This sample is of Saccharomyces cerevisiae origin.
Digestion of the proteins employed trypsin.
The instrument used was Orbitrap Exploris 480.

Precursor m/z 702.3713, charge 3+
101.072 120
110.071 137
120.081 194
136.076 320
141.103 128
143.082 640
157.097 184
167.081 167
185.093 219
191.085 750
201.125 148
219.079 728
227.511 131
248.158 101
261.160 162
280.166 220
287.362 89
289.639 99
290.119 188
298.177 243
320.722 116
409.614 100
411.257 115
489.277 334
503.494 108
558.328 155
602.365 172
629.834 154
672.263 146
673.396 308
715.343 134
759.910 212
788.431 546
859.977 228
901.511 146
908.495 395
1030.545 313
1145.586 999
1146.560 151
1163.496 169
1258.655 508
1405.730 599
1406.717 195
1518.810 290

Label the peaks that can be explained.
ion	m/z
y(10)	1145.586
a(2)	191.085
b(2)	219.079
y(12)	1405.730
y(7)	788.431
y(11)	1258.655
y(16)++	908.495
y(4)	489.277
y(9)	1030.545
y(6)	673.396
y(13)	1518.810
PSI internal	298.177
y(15)++	859.977
PSI-H2O internal	280.166
PS internal	185.093
y(13)++	759.910
immonium F	120.081
b(3)	290.119
PS-CO internal	157.097
y(5)	602.365
PS-H2O internal	167.081
IF internal	261.160
PSIIF internal	558.328
y(11)++	629.834
SI internal	201.125
y(8)	901.511
PSII internal	411.257

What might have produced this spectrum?
SMAPSIIFIDEIDAIGKER
Estimated confidence: almost certain

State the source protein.
Mitochondrial inner membrane m-AAA protease component YTA10 (AFG3, P39925), residues 378 to 396.

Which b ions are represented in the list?
b2 and b3.

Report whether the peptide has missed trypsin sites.
1 found, after K17.

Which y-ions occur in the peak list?
y4, y5, y6, y7, y8, y9, y10, y11, y12, y13, y15 and y16.